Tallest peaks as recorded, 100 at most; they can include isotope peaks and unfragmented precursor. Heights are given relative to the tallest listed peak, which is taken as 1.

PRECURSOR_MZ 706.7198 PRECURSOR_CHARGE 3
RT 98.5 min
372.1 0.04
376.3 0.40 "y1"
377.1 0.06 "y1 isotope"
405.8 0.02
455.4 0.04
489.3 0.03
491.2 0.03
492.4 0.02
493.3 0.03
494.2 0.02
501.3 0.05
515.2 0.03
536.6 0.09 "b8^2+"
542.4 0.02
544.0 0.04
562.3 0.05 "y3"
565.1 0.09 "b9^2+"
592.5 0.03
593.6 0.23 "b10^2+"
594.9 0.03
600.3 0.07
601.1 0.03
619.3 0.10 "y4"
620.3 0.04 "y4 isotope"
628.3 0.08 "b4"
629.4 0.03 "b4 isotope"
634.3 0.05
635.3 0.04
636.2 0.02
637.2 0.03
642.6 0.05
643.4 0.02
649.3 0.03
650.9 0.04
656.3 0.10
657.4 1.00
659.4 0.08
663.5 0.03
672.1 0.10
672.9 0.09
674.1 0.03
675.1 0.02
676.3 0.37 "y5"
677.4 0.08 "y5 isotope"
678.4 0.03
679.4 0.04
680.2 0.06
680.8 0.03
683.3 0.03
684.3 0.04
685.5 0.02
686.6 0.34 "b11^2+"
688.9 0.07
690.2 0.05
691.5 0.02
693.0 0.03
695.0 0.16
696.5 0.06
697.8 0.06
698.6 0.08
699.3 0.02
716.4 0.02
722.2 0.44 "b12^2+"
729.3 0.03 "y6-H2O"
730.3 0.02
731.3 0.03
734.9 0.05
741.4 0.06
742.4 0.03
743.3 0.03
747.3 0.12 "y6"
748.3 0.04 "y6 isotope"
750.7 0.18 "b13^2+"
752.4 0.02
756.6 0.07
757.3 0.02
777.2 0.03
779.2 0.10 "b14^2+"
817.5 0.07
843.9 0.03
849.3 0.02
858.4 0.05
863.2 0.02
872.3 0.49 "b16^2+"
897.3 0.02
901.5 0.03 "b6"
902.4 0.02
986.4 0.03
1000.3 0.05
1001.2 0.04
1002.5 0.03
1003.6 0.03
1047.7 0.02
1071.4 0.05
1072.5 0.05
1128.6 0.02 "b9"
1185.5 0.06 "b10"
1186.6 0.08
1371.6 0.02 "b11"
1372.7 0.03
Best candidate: [+229.1629]-VDAILC[+57.0215]VAGGWAGGN[+0.9840]AK[+229.1629] 0.90
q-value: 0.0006
Source protein: Dihydropteridine reductase (Qdpr, Q8BVI4)
Protein positions: 77-93
Species: Mus musculus
Measured neutral mass: 2117.138 Da

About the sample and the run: The sample under study is from Mus musculus. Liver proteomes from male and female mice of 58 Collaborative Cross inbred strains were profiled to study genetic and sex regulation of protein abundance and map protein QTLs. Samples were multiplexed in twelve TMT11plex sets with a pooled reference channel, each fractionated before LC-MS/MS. The sample: material: liver; strain: Collaborative Cross inbred strains (mixed); mixed: 10 Collaborative Cross mice of both sexes plus pooled reference channel. Proteolysis: trypsin. Setup: Orbitrap Fusion Lumos, CID. MS2 resolution: low (0.5 m/z tolerance).